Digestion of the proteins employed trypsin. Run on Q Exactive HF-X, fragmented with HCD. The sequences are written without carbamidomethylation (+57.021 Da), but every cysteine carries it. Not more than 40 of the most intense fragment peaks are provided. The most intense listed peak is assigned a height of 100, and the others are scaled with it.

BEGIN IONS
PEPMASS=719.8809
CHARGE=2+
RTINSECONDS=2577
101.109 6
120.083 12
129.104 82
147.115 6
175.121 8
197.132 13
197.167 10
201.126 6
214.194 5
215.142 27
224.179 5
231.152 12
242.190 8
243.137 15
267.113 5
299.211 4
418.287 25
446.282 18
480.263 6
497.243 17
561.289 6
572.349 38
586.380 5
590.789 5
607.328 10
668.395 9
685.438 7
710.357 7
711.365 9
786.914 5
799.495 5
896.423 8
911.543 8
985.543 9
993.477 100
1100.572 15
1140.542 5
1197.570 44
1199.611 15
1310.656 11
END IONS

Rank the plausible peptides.
* KIGFPGETEFTGR (0.99)

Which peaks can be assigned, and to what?
101.109 a1
120.083 immonium F
175.121 y1
214.194 a2
224.179 b2-H2O
242.190 b2
299.211 b3
418.287 a4
446.282 b4
480.263 y4
497.243 y9^2+
710.357 y6
711.365 precursor-NH3^2+
896.423 y8
993.477 y9
1140.542 y10
1197.570 y11
1310.656 y12

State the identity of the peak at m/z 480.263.
m/z 480.263, ion y4, the last 4 residues (FTGR), charge 1+.